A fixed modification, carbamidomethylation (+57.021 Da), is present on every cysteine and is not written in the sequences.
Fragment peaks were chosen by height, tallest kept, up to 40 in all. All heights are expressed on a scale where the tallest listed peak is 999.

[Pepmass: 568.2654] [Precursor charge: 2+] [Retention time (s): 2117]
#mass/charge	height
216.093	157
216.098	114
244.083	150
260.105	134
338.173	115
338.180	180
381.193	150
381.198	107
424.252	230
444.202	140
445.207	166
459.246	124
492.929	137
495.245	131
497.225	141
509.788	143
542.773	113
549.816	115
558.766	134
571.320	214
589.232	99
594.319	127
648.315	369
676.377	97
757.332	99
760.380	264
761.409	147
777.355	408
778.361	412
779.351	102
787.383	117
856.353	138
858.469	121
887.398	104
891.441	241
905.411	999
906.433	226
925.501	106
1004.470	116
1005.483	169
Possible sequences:
1) MVQEFYYR | 0.99
PTMs: none; Chemical formula: C53H74N12O14S; Mass error: -0.5 ppm; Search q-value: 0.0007; Protein match: Butyrate:acetyl-CoA coenzyme A-transferase (NEF87_002311, A0ABY6HRH6); Neutral mass: 1134.516 Da; Residues the ladder does not order: F5-Y6, Y7-R8
Fragment ions: 338.180: y2, 444.202: y6-H2O^2, 648.315: y4, 777.355: y5, 778.361: y5 isotope, 887.398: y6-H2O, 905.411: y6, 1004.470: y7

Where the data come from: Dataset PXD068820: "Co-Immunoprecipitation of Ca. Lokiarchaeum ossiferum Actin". The sample was prepared from Candidatus Lokiarchaeum ossiferum. Sample conditions: material: formaldehyde-crosslinked cell lysate; treatment: anti-Lokiactin antibody pull-down; extract: immunoprecipitation, on-bead digest. Protein digestion was performed with trypsin. The instrument was timsTOF HT.